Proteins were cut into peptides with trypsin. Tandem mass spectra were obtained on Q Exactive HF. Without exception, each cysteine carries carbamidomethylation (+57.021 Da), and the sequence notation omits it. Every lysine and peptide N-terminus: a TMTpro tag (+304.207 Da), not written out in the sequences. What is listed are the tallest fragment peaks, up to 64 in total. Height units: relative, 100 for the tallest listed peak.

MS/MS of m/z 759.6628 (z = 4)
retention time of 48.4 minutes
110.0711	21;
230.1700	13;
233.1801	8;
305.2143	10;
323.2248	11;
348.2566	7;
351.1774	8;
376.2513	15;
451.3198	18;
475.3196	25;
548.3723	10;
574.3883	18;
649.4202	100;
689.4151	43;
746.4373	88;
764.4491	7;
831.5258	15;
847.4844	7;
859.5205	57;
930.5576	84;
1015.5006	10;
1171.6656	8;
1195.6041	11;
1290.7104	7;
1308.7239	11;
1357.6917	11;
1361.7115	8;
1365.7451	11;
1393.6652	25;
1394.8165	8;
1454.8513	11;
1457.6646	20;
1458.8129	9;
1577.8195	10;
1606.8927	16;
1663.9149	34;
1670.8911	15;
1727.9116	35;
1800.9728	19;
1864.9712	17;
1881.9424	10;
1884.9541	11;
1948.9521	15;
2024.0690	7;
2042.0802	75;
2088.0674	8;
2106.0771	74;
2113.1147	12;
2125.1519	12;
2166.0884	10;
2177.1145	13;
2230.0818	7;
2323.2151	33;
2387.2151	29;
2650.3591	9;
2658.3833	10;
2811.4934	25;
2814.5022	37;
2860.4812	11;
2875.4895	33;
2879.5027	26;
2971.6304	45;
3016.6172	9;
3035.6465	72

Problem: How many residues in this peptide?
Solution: 21 residues in total.

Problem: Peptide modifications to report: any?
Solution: Reportable modification: yes; deamidation on N4 and oxidation on M17.

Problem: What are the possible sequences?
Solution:
  AVVN(deam)GLAPGSHGPDKDM(ox)DPTK - very high, 99%

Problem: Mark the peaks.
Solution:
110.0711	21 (imm(H));
230.1700	13 (unassigned);
233.1801	8 (unassigned);
305.2143	10 (tag ion);
323.2248	11 (unassigned);
348.2566	7 (a1);
351.1774	8 (unassigned);
376.2513	15 (b1);
451.3198	18 (y1);
475.3196	25 (b2);
548.3723	10 (unassigned);
574.3883	18 (b3);
649.4202	100 (y3);
689.4151	43 (b4);
746.4373	88 (b5);
764.4491	7 (y4);
831.5258	15 (a6);
847.4844	7 (y5-CH4SO);
859.5205	57 (b6);
930.5576	84 (b7);
1015.5006	10 (unassigned);
1171.6656	8 (b10);
1195.6041	11 (unassigned);
1290.7104	7 (b11-H2O);
1308.7239	11 (b11);
1357.6917	11 (unassigned);
1361.7115	8 (unassigned);
1365.7451	11 (b12);
1393.6652	25 (unassigned);
1394.8165	8 (y7-CH4SO);
1454.8513	11 (unassigned);
1457.6646	20 (unassigned);
1458.8129	9 (y7);
1577.8195	10 (b14);
1606.8927	16 (y9-CH4SO);
1663.9149	34 (y10-CH4SO);
1670.8911	15 (y9);
1727.9116	35 (y10);
1800.9728	19 (y11-CH4SO);
1864.9712	17 (y11);
1881.9424	10 (unassigned);
1884.9541	11 (unassigned);
1948.9521	15 (unassigned);
2024.0690	7 (unassigned);
2042.0802	75 (y14-CH4SO);
2088.0674	8 (y14-H2O);
2106.0771	74 (y14);
2113.1147	12 (y15-CH4SO);
2125.1519	12 (b16);
2166.0884	10 (unassigned);
2177.1145	13 (y15);
2230.0818	7 (unassigned);
2323.2151	33 (b18-CH4SO);
2387.2151	29 (b18);
2650.3591	9 (unassigned);
2658.3833	10 (unassigned);
2811.4934	25 (unassigned);
2814.5022	37 (unassigned);
2860.4812	11 (unassigned);
2875.4895	33 (unassigned);
2879.5027	26 (unassigned);
2971.6304	45 (unassigned);
3016.6172	9 (unassigned);
3035.6465	72 (p)